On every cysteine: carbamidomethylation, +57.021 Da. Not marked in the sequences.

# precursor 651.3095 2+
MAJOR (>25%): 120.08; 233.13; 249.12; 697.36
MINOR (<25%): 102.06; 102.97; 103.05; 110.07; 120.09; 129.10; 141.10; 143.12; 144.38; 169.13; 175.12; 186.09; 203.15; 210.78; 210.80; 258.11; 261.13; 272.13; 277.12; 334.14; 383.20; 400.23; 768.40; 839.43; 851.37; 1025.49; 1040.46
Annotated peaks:
- y1, 175.12
- y3, 400.23
- y6, 697.36
- y7, 768.40
- y8, 839.43
- b2, 277.12
- b3, 334.14
- y3-NH3, 383.20
- a2, 249.12
- GEA internal, 258.11
- Imm-E, 102.06
- Imm-F, 120.08
Proposed peptides:
  FEGEAAPAEPQR, probability 0.99
PTMs: none; Precursor error: -0.3 ppm; Matched intensity: 57%; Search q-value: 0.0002; Protein match: Dihydrolipoyl dehydrogenase (pdhL, Q0KBV8); Location: 374-385; Species: Cupriavidus necator; Residues the ladder does not order: F1-E2, P7-E9, P10-Q11

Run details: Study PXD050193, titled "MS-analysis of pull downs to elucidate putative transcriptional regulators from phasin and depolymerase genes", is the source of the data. The sample originates from Cupriavidus necator H16. Peptides were produced with trypsin as the protease. The instrument used was Q Exactive HF. Note that fragments of known charge are reported as if singly charged.